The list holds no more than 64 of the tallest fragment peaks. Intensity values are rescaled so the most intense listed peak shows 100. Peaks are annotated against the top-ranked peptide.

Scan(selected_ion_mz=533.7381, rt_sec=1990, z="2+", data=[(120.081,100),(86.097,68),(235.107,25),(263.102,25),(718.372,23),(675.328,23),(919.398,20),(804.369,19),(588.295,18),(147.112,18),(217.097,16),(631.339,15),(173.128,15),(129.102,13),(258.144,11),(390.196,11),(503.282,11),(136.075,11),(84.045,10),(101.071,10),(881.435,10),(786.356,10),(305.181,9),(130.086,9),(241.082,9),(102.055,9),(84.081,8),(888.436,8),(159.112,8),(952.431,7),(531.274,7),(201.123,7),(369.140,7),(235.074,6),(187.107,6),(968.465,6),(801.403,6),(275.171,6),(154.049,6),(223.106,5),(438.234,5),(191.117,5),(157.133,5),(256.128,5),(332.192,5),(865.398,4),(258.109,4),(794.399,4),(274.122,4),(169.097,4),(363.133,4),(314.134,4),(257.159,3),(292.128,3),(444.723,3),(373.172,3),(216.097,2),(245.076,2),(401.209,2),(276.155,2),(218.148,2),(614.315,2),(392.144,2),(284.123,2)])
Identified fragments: 147.112 is y1; 218.148 is y2; 305.181 is y3; 531.274 is y5; 588.295 is y6; 675.328 is y7; 804.369 is y8; 919.398 is y9; 263.102 is b2; 392.144 is b3; 129.102 is y1-H2O; 130.086 is y1-NH3; 201.123 is y2-NH3; 786.356 is y8-H2O; 235.107 is a2; 245.076 is internal-DE; 284.123 is internal-GPE; 314.134 is internal-PES; 84.045 is immonium E-H2O; 84.081 is immonium K-NH3; 102.055 is immonium E; 120.081 is immonium F
Proposed peptide: FDESGPESAK
Match probability: 0.99
Modifications: none
Elemental formula: C45H67N11O19
Theoretical neutral mass: 1065.4615 Da
Mass error: +0.2 ppm
Intensity explained: 49%
Cleavages seen: 8 of 9
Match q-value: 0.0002
Taxon: Mus musculus
Neutral mass: 1065.462 Da
Order not fixed by the main ion series: P6-E7
Likely interfering peptide: VSSYVAEGGAK, charge 2, m/z 534.27; its peaks: 187.107 is b2; 275.171 is y3; 332.192 is y4; 631.339 is y7; 794.399 is y8; 881.435 is y9; 968.465 is y10

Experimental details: The sample analysed here came from Mus musculus. Conditions of this sample: strain: Pkd1 flox/flox; Pax8rtTA; TetOCre; material: primary kidney cell culture; extract: anti-Anks3 immunoprecipitate, 75 kDa gel band. Cleaved with trypsin. The mass spectrometer was Q Exactive Plus.